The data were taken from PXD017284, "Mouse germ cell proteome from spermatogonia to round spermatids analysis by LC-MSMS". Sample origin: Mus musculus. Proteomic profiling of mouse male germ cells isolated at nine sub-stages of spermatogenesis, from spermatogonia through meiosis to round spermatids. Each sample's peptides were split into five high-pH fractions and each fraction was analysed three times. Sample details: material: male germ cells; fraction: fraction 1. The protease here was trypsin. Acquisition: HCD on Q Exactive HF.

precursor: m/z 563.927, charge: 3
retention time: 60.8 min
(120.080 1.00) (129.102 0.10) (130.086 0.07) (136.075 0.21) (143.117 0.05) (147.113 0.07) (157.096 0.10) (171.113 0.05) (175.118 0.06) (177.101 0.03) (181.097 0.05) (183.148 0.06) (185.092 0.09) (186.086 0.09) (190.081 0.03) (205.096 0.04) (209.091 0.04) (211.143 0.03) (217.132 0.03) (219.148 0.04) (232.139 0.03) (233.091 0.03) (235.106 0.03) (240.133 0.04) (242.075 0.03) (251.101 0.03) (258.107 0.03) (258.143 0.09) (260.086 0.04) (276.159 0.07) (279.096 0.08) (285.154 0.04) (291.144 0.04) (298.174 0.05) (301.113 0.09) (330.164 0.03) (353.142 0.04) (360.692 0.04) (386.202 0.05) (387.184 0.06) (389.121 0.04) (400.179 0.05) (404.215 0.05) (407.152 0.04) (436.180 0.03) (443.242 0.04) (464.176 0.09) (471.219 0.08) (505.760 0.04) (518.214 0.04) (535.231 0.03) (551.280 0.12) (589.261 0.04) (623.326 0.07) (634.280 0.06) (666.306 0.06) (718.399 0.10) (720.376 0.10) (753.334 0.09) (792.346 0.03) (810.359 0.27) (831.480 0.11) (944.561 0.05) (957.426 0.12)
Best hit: YDGQVAVFGSDFQEK
Assignment confidence: 0.99
PTMs: none
Theoretical neutral mass: 1688.7682 Da
Matched intensity: 66%
Bond coverage: 10 of 14
Organism: Mus musculus
Stretches of unproven order: Y1-D2, G3-Q4, V5-A6, Q13-E14
Labelled peaks: 120.080 -> imm(F) | 810.359 -> y7 | 136.075 -> imm(Y) | 551.280 -> y4 | 957.426 -> y8 | 129.102 -> y1-H2O | 301.113 -> internal DGQ | 753.334 -> y6 | 258.143 -> y2-H2O | 186.086 -> internal GQ | 464.176 -> b4 | 279.096 -> b2 | 147.113 -> y1 | 130.086 -> y1-NH3 | 666.306 -> y5 | 634.280 -> b6 | 387.184 -> y3-NH3 | 404.215 -> y3 | 171.113 -> internal VA | 400.179 -> internal DGQV | 143.117 -> internal VA-CO | 386.202 -> y3-H2O | 407.152 -> internal FGSD | 205.096 -> internal FG | 285.154 -> internal GQV | 260.086 -> internal GSD | 436.180 -> a4 | 792.346 -> y7-H2O | 251.101 -> a2 | 177.101 -> internal FG-CO | 242.075 -> internal GSD-H2O | 258.107 -> internal QE
Further peaks fit a co-eluting peptide: SPIISEIIEK, charge 2, m/z 564.83; its peaks: 185.092 -> b2 | 298.174 -> b3 | 718.399 -> y6 | 831.480 -> y7 | 944.561 -> y8